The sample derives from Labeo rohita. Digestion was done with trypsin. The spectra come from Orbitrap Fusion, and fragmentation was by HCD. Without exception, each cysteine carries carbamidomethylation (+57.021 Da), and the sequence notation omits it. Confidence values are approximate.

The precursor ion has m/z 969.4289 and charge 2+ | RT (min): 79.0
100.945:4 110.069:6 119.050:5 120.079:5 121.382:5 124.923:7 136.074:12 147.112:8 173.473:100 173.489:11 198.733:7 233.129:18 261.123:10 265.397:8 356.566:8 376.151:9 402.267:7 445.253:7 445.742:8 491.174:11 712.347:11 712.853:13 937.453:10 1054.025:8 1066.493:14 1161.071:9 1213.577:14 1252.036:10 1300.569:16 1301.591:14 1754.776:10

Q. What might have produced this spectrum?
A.
1) M(ox)LDDFSFEEYNEGVVK | 0.99

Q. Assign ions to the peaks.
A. imm F (120.079); imm Y (136.074); y1 (147.112); a2 (233.129); b2 (261.123); b3 (376.151); y4 (402.267); b4 (491.174); y8 (937.453); y9 (1066.493); y10 (1213.577); y11 (1300.569)

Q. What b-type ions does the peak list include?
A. b2, b3 and b4.

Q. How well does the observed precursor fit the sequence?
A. Computed m/z 969.4273, giving +1.6 ppm error.

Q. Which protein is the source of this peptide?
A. Collagen alpha-6(VI) chain (H4Q32_017381, A0ABQ8LZM1), residues 1364 to 1379.